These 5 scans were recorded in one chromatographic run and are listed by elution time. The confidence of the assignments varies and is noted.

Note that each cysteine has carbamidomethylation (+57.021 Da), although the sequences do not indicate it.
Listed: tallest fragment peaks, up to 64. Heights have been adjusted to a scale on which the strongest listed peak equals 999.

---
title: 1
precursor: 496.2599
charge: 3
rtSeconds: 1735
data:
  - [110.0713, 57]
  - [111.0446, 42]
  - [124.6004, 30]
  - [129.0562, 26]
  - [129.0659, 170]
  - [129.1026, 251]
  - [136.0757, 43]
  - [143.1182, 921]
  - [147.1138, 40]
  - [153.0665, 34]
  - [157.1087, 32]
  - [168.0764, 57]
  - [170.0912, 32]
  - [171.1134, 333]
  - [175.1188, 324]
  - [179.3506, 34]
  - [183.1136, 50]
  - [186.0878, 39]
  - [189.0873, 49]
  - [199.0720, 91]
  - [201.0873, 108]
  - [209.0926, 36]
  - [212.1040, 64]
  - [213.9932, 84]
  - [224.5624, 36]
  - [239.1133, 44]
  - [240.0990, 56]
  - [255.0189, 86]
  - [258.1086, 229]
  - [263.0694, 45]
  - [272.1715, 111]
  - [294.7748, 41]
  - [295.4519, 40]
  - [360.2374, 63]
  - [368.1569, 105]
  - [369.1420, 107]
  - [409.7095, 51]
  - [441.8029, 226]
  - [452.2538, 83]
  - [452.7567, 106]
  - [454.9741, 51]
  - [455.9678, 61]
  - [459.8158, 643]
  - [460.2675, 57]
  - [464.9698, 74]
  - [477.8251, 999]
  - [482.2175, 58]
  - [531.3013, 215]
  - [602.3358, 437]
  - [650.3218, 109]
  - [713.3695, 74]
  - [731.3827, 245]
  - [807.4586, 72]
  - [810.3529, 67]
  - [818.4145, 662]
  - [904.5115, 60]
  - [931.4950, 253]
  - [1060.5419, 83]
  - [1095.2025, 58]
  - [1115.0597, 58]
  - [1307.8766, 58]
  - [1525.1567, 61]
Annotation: {"y1 +R": 175.1188, "y3 +GK": 360.2374, "y5 +GN": 531.3013, "y6 +A": 602.3358, "y7 +E": 731.3827, "y8 +S": 818.4145, "y8++": 409.7095, "y9 +L": 931.4950, "y10 +E": 1060.5419, "b2 +AV": 171.1134, "y1-H2O": 157.1087, "y7-H2O": 713.3695, "y13-NH3++": 650.3218, "a2": 143.1182, "GA internal": 129.0659, "QG internal": 186.0878, "AE internal": 201.0873, "GAE-H2O internal": 240.0990, "GAE internal": 258.1086}
Potential peptides:
  AVQGAELSEAGNGKR (almost certain)
Mods: none

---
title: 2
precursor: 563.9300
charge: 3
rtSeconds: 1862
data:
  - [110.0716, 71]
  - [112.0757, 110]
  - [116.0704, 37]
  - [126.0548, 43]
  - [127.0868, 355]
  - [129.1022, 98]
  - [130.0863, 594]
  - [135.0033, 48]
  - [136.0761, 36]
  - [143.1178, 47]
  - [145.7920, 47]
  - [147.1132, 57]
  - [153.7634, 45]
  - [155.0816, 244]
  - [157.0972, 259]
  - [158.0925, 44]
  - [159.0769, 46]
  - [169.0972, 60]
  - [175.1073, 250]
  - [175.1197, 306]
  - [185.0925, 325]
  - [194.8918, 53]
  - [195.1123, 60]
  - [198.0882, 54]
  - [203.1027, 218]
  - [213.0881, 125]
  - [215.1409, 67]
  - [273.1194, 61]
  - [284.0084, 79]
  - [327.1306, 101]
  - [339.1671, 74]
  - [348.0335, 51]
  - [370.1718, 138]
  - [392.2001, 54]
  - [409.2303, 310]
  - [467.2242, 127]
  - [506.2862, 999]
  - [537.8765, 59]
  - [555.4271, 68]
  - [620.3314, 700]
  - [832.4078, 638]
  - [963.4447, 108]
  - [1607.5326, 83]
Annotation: {"y1 +R": 175.1197, "y3 +PH": 409.2303, "y4 +P": 506.2862, "y5 +N": 620.3314, "y7 +PD": 832.4078, "y8 +M": 963.4447, "b2 +TT": 203.1027, "y1-NH3": 158.0925, "y3-NH3": 392.2001, "b2-H2O": 185.0925, "b4-H2O": 339.1671, "a2": 175.1073, "GP-CO internal": 127.0868, "GP internal": 155.0816, "TG internal": 159.0769, "PP internal": 195.1123, "PD internal": 213.0881, "SGQ internal": 273.1194, "PDN internal": 327.1306, "PSGQ internal": 370.1718, "PPSGQ internal": 467.2242, "immonium H": 110.0716}
Potential peptides:
  TTGPPSGQMPDNPPHR as its M+1 isotope (more likely than not)
  TTGPPSGQ(deam)MPDNPPHR (less likely)
Deamidation and a 13C precursor both add about 1 Da.

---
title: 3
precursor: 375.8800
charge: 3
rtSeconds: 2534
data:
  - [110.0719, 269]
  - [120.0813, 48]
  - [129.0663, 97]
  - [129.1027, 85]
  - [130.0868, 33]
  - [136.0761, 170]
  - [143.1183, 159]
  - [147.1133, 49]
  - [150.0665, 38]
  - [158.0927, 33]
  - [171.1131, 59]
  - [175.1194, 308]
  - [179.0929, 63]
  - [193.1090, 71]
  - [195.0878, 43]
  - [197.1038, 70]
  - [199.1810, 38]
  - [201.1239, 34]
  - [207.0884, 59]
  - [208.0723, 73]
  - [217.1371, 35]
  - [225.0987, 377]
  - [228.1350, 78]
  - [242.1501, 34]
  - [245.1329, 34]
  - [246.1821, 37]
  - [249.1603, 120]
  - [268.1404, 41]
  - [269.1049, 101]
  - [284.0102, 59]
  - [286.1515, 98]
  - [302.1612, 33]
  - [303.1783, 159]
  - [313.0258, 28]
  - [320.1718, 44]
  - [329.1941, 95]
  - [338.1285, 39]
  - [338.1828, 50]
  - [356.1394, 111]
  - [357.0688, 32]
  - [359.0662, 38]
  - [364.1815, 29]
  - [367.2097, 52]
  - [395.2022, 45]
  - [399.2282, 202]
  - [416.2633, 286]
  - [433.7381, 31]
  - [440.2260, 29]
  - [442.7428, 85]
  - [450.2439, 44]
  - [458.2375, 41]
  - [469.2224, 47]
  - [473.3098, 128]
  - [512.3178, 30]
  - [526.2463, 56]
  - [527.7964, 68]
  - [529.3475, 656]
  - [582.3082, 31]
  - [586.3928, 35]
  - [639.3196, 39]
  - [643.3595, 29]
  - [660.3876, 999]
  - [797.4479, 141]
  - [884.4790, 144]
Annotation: {"y1 +R": 175.1194, "y2 +Q": 303.1783, "y3 +I": 416.2633, "y4 +L": 529.3475, "y5 +M": 660.3876, "y6 +H": 797.4479, "y6++": 399.2282, "y7 +S": 884.4790, "y7++": 442.7428, "y9++ +GL": 527.7964, "b2 +AG": 129.0663, "b3 +L": 242.1501, "y1-NH3": 158.0927, "y2-NH3": 286.1515, "y4-NH3": 512.3178, "y5-NH3": 643.3595, "y7-H2O++": 433.7381, "GL-CO internal": 143.1183, "GL internal": 171.1131, "SH-CO internal": 197.1038, "LS internal": 201.1239, "SH-H2O internal": 207.0884, "ML-CO internal": 217.1371, "SH internal": 225.0987, "ML internal": 245.1329, "HM internal": 269.1049, "LSH-H2O internal": 320.1718, "SHM-H2O internal": 338.1285, "LSH internal": 338.1828, "SHM internal": 356.1394, "GLSH internal": 395.2022, "LSHM internal": 469.2224, "immonium H": 110.0719}
Potential peptides:
  AGLSHMLIQR (almost certain)
Mods: none

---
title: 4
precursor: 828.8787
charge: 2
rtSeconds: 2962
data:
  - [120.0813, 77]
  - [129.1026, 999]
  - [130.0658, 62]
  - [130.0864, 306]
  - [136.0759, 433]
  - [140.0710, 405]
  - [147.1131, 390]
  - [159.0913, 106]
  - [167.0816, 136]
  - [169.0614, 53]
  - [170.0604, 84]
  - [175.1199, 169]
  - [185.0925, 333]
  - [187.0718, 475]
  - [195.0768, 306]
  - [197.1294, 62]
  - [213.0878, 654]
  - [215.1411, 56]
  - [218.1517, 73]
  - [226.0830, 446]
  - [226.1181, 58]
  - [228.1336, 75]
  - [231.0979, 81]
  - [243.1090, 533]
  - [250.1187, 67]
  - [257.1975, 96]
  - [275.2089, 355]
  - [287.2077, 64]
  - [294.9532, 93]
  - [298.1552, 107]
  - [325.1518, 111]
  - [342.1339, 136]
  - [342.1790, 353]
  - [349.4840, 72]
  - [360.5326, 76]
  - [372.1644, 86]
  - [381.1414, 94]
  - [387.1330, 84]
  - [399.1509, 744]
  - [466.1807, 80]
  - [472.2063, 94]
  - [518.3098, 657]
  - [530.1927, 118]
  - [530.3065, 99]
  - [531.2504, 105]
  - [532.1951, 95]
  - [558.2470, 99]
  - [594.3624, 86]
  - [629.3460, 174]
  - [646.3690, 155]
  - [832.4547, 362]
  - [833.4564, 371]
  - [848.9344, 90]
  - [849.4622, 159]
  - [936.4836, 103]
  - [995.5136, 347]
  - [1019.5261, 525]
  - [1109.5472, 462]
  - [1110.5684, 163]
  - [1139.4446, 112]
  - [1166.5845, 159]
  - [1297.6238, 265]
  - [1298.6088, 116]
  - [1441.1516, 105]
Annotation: {"y1 +K": 147.1131, "y2 +K": 275.2089, "y4 +GW": 518.3098, "y5 +Q": 646.3690, "y6 +W": 832.4547, "y7 +Y": 995.5136, "y8 +N": 1109.5472, "y10 +GM": 1297.6238, "b2 +ET": 231.0979, "b9": 1139.4446, "y1-H2O": 129.1026, "y1-NH3": 130.0864, "y2-H2O": 257.1975, "y5-NH3": 629.3460, "b2-H2O": 213.0878, "b3-H2O": 342.1339, "b4-H2O": 399.1509, "b5-H2O": 530.1927, "Q(deam)G internal": 187.0718, "WQG internal": 372.1644, "WQGW internal": 558.2470, "immonium Y": 136.0759, "immonium W": 159.0913, "y6 13C": 833.4564}
Potential peptides:
  ETQ(deam)GMNYWQGWKK (almost certain)
Mods: deamidation on Q3

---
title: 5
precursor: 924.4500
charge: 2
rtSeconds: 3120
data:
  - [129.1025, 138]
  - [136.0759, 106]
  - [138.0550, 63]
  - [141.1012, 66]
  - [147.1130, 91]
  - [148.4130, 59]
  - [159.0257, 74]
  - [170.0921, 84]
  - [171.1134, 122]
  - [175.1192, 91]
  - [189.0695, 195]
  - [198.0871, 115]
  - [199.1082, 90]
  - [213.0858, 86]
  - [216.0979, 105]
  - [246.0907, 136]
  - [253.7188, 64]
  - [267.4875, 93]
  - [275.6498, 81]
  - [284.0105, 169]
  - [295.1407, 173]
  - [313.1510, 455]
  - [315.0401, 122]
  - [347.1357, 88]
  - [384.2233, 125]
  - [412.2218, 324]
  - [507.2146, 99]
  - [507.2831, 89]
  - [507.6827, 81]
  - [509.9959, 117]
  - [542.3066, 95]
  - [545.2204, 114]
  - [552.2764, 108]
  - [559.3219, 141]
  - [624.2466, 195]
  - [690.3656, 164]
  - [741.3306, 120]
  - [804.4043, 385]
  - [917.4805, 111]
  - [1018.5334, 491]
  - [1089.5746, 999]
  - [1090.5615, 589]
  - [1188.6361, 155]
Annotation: {"y1 +K": 147.1130, "y5": 559.3219, "y6 +M": 690.3656, "y7 +N": 804.4043, "y8 +L": 917.4805, "y9 +T": 1018.5334, "y10 +A": 1089.5746, "y11 +V": 1188.6361, "b2 +MG": 189.0695, "b3 +G": 246.0907, "b4 +T": 347.1357, "y1-H2O": 129.1025, "b8-H2O": 741.3306, "VA internal": 171.1134, "GGT-H2O internal": 198.0871, "TP internal": 199.1082, "GGT internal": 216.0979, "GGTP internal": 313.1510}
Potential peptides:
  MGGTPTN(deam)VATLNMNNALK (highly likely)
  MGGTPTNVATLNMNNALK as its M+1 isotope (less likely)
Deamidation and a 13C precursor both add about 1 Da.
Mods: deamidation on N7

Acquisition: The biological source of the sample is Homo sapiens. Digestion enzyme: trypsin. Fragmentation = HCD.